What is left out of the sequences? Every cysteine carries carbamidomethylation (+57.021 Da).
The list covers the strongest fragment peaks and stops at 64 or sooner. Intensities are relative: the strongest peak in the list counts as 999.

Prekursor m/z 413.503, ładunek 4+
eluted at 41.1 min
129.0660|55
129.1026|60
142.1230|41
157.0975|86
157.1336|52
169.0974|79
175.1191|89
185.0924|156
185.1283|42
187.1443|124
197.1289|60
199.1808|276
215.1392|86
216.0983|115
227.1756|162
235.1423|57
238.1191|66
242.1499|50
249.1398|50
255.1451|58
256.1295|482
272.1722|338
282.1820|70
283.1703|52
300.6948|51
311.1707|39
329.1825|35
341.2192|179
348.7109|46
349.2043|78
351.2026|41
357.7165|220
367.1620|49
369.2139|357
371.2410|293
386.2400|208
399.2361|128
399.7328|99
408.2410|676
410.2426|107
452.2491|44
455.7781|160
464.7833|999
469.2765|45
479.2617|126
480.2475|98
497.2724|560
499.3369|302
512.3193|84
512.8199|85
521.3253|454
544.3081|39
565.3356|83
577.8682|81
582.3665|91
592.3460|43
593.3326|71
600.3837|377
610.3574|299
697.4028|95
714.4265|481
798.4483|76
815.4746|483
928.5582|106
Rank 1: SPALQILLTNTKVPR (confidence 0.99)
PTMs: none
Calculated mass: 1649.9828 Da
Protein match: Mevalonate kinase (MVK, Q03426)
Residues: 227-241
Taxon: Homo sapiens
Fragment matches:
157.0975 → a2+
157.1336 → int AL-CO
169.0974 → int PA
175.1191 → y1+
185.0924 → b2+
185.1283 → int AL
187.1443 → int LT-CO
197.1289 → int VP
199.1808 → int IL-CO
215.1392 → int LT
216.0983 → int TN
227.1756 → int IL
238.1191 → b3-H2O+
242.1499 → int LQ
255.1451 → y2-NH3+
256.1295 → b3+
272.1722 → y2+
282.1820 → int PAL
300.6948 → y5++
311.1707 → int LTN-H2O
329.1825 → int LTN
341.2192 → a4+
348.7109 → y6-H2O++
349.2043 → y6-NH3++
351.2026 → b4-H2O+
357.7165 → y6++
369.2139 → b4+
371.2410 → y3+
399.2361 → y7-H2O++
408.2410 → y7++
410.2426 → int PALQ
455.7781 → y8-H2O++
464.7833 → y8++
469.2765 → a5+
479.2617 → b5-H2O+
480.2475 → b5-NH3+
497.2724 → b5+
499.3369 → y4+
512.3193 → y9-H2O++
512.8199 → y9-H2O++ 13C
521.3253 → y9++
577.8682 → y10++
592.3460 → b6-H2O+
593.3326 → b6-NH3+
600.3837 → y5+
610.3574 → b6+
697.4028 → y6-NH3+
714.4265 → y6+
798.4483 → y7-NH3+
815.4746 → y7+
928.5582 → y8+

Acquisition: The sample comes from Homo sapiens. The digest was prepared with trypsin. Fragmentation technique: HCD.